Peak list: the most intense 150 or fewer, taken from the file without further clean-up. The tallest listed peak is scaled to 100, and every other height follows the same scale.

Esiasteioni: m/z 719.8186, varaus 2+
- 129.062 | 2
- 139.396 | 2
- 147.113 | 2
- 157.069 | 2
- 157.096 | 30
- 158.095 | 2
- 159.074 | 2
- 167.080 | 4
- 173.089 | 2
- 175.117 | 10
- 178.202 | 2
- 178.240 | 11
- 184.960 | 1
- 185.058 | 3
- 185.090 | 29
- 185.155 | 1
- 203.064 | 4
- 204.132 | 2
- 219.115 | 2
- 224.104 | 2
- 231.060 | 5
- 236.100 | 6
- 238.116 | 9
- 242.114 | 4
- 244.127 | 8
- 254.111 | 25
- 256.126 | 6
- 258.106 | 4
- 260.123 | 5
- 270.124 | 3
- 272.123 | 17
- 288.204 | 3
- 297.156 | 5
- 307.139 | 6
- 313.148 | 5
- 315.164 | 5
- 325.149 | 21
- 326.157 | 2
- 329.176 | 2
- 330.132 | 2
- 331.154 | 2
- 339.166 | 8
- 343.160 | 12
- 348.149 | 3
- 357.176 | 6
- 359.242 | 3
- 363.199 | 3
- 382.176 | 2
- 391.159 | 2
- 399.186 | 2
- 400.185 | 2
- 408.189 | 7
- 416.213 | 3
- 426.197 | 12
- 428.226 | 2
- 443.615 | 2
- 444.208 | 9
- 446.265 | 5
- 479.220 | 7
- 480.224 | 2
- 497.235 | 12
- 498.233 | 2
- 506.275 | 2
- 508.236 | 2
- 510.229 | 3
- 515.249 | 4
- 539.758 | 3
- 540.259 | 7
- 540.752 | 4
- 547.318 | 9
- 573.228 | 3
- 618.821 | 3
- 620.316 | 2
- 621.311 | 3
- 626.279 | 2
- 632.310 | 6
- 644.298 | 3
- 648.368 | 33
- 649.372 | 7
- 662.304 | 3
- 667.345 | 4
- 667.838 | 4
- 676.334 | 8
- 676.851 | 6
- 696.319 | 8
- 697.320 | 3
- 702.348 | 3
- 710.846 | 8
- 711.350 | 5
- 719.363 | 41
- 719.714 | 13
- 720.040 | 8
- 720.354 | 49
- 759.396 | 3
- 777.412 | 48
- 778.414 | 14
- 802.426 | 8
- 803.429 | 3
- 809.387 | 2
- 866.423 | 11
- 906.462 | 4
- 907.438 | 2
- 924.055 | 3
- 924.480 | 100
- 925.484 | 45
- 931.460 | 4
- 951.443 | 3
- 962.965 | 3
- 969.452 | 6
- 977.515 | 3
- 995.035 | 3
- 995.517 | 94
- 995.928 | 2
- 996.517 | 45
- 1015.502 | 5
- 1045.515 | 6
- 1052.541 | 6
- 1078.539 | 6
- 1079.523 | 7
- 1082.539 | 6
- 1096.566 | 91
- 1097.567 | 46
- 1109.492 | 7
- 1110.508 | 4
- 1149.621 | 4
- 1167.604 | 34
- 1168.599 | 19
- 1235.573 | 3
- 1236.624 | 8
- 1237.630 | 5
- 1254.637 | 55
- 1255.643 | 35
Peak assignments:
mz,ion
175.117,y1
203.064,a2
231.060,b2
330.132,b3
363.199,y3
510.229,y4
632.310,y5-CH4SO
662.304,y11²⁺
696.319,y5
697.320,y5 isotope
809.387,y6
866.423,y7
931.460,y8-CH4SO
1109.492,y9
Shortlist:
- DDVNEGLWM(+15.99)STR: 0.90
Mods: oxidation on M9 | Chemical formula: C59H91N17O23S | Calculated monoisotopic mass: 1437.6194 Da | Error: +2.2 ppm | Cleavages seen: 9 of 11 | Protein: Uncharacterized protein (I4F81_002242, A0ACC3BPU9) | Residues: 348-359 | Residues whose order the peaks leave open: N4-E5, S10-T11

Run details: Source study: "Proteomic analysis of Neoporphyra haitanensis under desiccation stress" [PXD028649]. Sampled organism(s): Pyropia haitanensis. Recorded for this sample: material: thalli; treatment: desiccation to 5% relative water content. enzyme=trypsin. The mass spectrometer used was Orbitrap Fusion Lumos, with HCD as the fragmentation method.